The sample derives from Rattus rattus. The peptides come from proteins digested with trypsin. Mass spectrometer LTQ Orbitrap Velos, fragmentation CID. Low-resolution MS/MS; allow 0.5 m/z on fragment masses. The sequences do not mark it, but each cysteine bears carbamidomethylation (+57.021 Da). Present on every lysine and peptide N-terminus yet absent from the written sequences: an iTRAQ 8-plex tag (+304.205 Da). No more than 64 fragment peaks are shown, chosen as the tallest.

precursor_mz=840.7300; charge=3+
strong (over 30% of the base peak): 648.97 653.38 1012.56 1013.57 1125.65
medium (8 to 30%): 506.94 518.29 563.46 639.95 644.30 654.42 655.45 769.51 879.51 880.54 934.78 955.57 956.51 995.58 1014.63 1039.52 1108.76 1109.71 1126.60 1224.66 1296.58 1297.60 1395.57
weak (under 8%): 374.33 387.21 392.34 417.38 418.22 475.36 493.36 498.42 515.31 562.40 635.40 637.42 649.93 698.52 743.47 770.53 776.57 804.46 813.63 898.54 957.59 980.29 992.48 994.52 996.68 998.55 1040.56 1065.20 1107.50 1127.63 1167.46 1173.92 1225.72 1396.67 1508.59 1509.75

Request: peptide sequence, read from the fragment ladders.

At charge 3+, a precursor m/z of 840.7300 gives a neutral mass of 2519.168 Da.

y series, reading in from the C-terminus, initial value water plus a proton (19.018):
y 417.38: +398.36 = a gap that this step does not resolve
y 518.29: +100.91 = T
y 655.45: +137.16 = H
y 769.51: +114.06 = N
y 898.54: +129.03 = E
y 955.57: +57.03 = G
y 1012.56: +56.99 = G
y 1125.65: +113.09 = L/I
y 1224.66: +99.01 = V
Delta (MH+ - last y): 1295.52 = a gap that this step does not resolve

The b series goes from the N-terminus, and its starting value is a proton (1.007):
b1 392.34: +391.33 = S with the terminal +304.21
b2 493.36: +101.02 = T
b3 653.38: +160.02 = C(+57.02)
b5 879.51: +226.13 = perhaps E + P, or L/I + L/I (order unknown)
b6 1039.52: +160.01 = C(+57.02)
b7 1167.46: +127.94 = Q
b8 1296.58: +129.12 = E
b9 1395.57: +98.99 = V

These singly charged ions give only part of the sequence: STC(226.13 Da)CQEVLGGENHT(398.36 Da). Mass does not tell L from I, so L stands for either.

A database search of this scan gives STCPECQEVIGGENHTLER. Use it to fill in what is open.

PE weighs 226.095, for the gap of 226.13.
LER weighs 398.228, for the gap of 398.36.
Its calculated mass is 2519.169 Da, and the precursor gives 2519.168.

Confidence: 0.99
Annotated peaks: 417.38 = y3 | 518.29 = y4 | 655.45 = y5 | 769.51 = y6 | 898.54 = y7 | 955.57 = y8 | 1012.56 = y9 | 506.94 = y9^2 | 1125.65 = y10 | 563.46 = y10^2 | 1224.66 = y11 | 934.78 = y16^2 | 1065.20 = y18^2 | 392.34 = b1 | 493.36 = b2 | 653.38 = b3 | 879.51 = b5 | 1039.52 = b6 | 1167.46 = b7 | 1296.58 = b8 | 648.97 = b8^2 | 1395.57 = b9 | 698.52 = b9^2 | 637.42 = y5-18 | 994.52 = y9-18 | 475.36 = b2-18 | 635.40 = b3-18 | 654.42 = b3 isotope | 770.53 = y6 isotope | 956.51 = y8 isotope | 1013.57 = y9 isotope | 1040.56 = b6 isotope | 1126.60 = y10 isotope | 1225.72 = y11 isotope | 1297.60 = b8 isotope | 1396.67 = b9 isotope